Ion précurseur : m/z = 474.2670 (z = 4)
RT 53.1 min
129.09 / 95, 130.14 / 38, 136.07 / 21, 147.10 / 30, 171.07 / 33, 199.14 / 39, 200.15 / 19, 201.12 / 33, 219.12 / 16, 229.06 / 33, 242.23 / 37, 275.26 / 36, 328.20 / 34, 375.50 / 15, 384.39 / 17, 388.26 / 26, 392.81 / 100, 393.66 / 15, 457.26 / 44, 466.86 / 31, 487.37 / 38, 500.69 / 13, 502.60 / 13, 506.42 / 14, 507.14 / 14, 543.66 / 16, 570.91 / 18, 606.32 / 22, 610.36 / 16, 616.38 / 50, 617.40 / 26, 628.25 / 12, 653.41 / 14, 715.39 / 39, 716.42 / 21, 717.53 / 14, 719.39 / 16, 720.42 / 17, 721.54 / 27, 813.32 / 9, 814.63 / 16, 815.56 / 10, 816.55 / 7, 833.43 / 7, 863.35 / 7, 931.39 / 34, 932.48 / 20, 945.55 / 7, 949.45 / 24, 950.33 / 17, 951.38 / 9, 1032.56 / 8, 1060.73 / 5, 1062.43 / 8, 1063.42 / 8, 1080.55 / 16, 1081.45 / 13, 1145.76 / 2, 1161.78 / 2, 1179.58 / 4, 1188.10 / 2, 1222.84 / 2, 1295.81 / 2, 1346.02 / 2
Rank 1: TQSHPPTLSMVVEVLKK
Match confidence: 0.99
Competing matches: none found
PTMs: none | Precursor mass error: -0.3 ppm | Matched intensity: 37% | Bond coverage: 11 of 16 | Stretches of unproven order: T1-Q2, S3-T7
Explained peaks:
mz,ion
129.09,y1-H2O
147.10,y1
275.26,y2
375.50,b7^2
388.26,y3
487.37,y4
616.38,y5
617.40,y5+i
715.39,y6
716.42,y6+i
814.63,y7
815.56,y7+i
833.43,y15^2
945.55,y8
949.45,b9
950.33,b9+i
1032.56,y9
1080.55,b10
1081.45,b10+i
1145.76,y10
1179.58,b11

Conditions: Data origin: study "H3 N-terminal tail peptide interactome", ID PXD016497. Derived from Xenopus laevis. Experimental condition: material: egg extract; extract: biotinylated H3.3 N-terminal tail peptide pull-down, streptavidin beads. Cleavage enzyme: trypsin. Mass spectrometer: Orbitrap Fusion. Fragmentation method: HCD. The fragment scans are low resolution (about ±0.5 m/z).